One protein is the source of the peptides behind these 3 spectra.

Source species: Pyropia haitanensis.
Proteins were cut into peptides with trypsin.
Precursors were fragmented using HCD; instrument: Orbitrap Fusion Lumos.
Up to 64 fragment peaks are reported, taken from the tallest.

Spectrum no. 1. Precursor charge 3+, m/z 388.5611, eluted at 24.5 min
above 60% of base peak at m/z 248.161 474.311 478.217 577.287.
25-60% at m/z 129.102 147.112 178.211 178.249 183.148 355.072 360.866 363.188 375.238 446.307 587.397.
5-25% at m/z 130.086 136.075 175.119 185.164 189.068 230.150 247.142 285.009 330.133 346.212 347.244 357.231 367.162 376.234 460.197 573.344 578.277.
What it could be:
1. KFVVIVDDTK, very strong, 99%
Peak labels: y1 = 147.11, y2 = 248.16, y3 = 363.19, y4 = 478.22, y5 = 577.29, b3 = 375.24, b4 = 474.31, b5 = 587.40, y1-H2O = 129.10, y1-NH3 = 130.09, y2-H2O = 230.15, y4-H2O = 460.20, b3-H2O = 357.23, a3 = 347.24, internal-VDD = 330.13, internal-FVV = 346.21

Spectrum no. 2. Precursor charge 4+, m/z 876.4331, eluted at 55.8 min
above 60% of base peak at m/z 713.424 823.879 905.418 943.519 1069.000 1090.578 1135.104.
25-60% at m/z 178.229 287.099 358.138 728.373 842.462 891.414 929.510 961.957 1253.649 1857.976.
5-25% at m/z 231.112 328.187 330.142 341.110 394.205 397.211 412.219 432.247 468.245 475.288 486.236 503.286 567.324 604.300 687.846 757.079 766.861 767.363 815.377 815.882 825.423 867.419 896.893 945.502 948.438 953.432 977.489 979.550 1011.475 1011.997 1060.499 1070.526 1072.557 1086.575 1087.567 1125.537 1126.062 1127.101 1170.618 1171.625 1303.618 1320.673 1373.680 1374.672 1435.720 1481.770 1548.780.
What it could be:
1. VRDDGGKPYVTDNDNYIVDLYFTEPIADAVK, very strong, 99%
Peak labels: y4 = 432.25, y5 = 503.29, y7 = 713.42, y8 = 842.46, y9 = 943.52, y10 = 1090.58, y11 = 1253.65, y13 = 1481.77, b4 = 486.24, b7 = 728.37, b8 = 825.42, b10 = 1087.57, b12 = 1303.62, b14²⁺ = 766.86, b15²⁺ = 823.88, b16²⁺ = 905.42, b17²⁺ = 961.96, b18²⁺ = 1011.48, b19²⁺ = 1069.00, b20²⁺ = 1125.54, y10-H2O = 1072.56, y17-NH3²⁺ = 977.49, b10-NH3 = 1070.53, b11-H2O = 1170.62, b15-NH3²⁺ = 815.38, b16-NH3²⁺ = 896.89, b17-NH3²⁺ = 953.43, b19-NH3²⁺ = 1060.50, internal-IVD = 328.19, internal-PIAD = 397.21, internal-PIADA = 468.25, b14²⁺ M+1 = 767.36, b15-NH3²⁺ M+1 = 815.88, b11-H2O M+1 = 1171.63

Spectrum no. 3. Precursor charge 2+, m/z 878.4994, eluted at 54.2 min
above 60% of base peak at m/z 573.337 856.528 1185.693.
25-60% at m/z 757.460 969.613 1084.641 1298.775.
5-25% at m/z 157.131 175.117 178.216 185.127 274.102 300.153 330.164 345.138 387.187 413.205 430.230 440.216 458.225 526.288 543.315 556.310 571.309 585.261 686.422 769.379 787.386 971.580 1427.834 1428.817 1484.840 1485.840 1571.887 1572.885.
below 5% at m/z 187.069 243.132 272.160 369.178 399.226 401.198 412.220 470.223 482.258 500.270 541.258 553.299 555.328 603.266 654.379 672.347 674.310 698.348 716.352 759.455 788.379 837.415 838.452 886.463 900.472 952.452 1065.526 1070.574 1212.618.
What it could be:
1. LASGELTDIVAIPTSIR, very strong, 99%
Peak labels: y1 = 175.12, y5 = 573.34, y6 = 686.42, y7 = 757.46, y8 = 856.53, y9 = 969.61, y10 = 1084.64, y11 = 1185.69, y12 = 1298.78, y14 = 1484.84, b2 = 185.13, b3 = 272.16, b5 = 458.23, b6 = 571.31, b8 = 787.39, b9 = 900.47, b11 = 1070.57, y5-H2O = 555.33, y5-NH3 = 556.31, b5-H2O = 440.22, b6-H2O = 553.30, b8-H2O = 769.38, a2 = 157.13, a5 = 430.23, a6 = 543.32, internal-SGE = 274.10, internal-LTD = 330.16, internal-SGEL = 387.19, internal-DIVA = 399.23, y14 M+1 = 1485.84

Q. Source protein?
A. Uncharacterized protein (I4F81_008456, A0ACC3C727, Pyropia yezoensis).

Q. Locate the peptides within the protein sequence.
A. LASGELTDIVAIPTSIR (45-61), KFVVIVDDTK (118-127), VRDDGGKPYVTDNDNYIVDLYFTEPIADAVK (167-197).

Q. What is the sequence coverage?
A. They account for 58 of the protein's 600 residues (10%).